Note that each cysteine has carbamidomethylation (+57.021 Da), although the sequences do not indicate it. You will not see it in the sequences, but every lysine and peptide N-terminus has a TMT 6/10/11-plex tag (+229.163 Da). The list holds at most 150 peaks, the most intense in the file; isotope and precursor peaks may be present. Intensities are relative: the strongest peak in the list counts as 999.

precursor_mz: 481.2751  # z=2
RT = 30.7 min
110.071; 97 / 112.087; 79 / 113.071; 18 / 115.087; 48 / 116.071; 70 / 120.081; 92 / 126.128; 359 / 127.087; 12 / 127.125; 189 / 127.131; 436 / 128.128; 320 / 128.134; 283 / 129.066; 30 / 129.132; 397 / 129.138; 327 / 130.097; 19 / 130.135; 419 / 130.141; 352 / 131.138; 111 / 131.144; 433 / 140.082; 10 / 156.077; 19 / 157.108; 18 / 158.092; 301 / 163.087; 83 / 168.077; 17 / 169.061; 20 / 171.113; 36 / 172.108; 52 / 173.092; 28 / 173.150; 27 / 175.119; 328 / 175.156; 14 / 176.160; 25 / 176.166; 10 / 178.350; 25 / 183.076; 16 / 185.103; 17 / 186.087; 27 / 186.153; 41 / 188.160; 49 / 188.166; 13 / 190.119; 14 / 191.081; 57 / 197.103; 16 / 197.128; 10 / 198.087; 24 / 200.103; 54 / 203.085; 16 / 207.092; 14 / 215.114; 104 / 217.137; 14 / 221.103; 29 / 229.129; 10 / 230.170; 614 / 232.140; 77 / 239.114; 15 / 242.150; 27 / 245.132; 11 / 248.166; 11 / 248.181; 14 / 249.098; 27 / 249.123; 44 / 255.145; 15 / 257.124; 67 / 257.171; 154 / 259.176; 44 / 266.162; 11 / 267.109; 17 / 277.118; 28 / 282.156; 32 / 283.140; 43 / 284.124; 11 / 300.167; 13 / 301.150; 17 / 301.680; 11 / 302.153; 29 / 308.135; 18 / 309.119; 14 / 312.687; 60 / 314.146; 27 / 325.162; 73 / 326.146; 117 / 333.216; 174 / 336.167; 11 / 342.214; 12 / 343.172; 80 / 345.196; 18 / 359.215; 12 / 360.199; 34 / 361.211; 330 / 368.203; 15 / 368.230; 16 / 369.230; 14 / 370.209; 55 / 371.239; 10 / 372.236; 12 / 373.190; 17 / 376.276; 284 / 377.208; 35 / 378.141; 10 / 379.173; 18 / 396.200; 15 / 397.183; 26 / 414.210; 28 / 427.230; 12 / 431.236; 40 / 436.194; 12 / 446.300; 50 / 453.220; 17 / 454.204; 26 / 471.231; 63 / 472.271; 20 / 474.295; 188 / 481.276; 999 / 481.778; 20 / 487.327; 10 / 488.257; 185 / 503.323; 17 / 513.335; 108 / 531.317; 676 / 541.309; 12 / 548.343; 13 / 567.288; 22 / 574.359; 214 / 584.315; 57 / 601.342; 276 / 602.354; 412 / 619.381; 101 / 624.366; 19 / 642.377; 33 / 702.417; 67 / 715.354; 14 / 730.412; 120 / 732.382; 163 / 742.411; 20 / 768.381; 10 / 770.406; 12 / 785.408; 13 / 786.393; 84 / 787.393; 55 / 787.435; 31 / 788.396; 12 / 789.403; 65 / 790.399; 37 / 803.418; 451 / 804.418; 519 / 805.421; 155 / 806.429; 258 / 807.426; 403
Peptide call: MLGAQGR (0.99)
Modifications: only the fixed ones | Molecular formula: C37[13C]4H73N12[15N]O11S | Monoisotopic mass: 960.5378 Da | Precursor error: -2.2 ppm | Matched intensity: 65% | Bonds covered: 6 of 6 | Protein match: Cytosolic Fe-S cluster assembly factor NUBP2 (NUBP2, Q9Y5Y2) | Observed mass: 960.536 Da | Residues whose order the peaks leave open: none
Ion assignments: y1+ (175.119) | y2+ (232.140) | y3+ (360.199) | y4+ (431.236) | y5+ (488.257) | y6+ (601.342) | b1+ (361.211) | b2+ (474.295) | b3+ (531.317) | b4+ (602.354) | b5+ (730.412) | b6+ (787.435) | y1-H2O+ (157.108) | y1-NH3+ (158.092) | y2-NH3+ (215.114) | y3-NH3+ (343.172) | y4-NH3+ (414.210) | y5-NH3+ (471.231) | y6-NH3+ (584.315) | b6-NH3+ (770.406) | a1+ (333.216) | a2+ (446.300) | a3+ (503.323) | a4+ (574.359) | a5+ (702.417) | precursor-H2O++ (472.271) | precursor++ (481.276) | internal LGA (242.150) | internal GAQ (257.124) | internal GAQG (314.146) | internal LGAQ (370.209) | immonium R-NH3 (112.087) | whole tag (230.170) | reporter (126.128) | reporter (127.125) | reporter (127.131) | reporter (128.128) | reporter (128.134) | reporter (129.132) | reporter (129.138) | reporter (130.135) | reporter (130.141) | reporter (131.138) | reporter (131.144) | precursor++ isotope (481.778)

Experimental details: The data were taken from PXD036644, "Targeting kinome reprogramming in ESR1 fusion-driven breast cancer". Organisms in this study: Homo sapiens and Mus musculus. Recorded for this sample: material: patient-derived xenograft tumor; clinical group: ER-positive breast cancer; fraction: 05. Protease used: trypsin. Note that the data were acquired on LTQ Orbitrap with HCD fragmentation.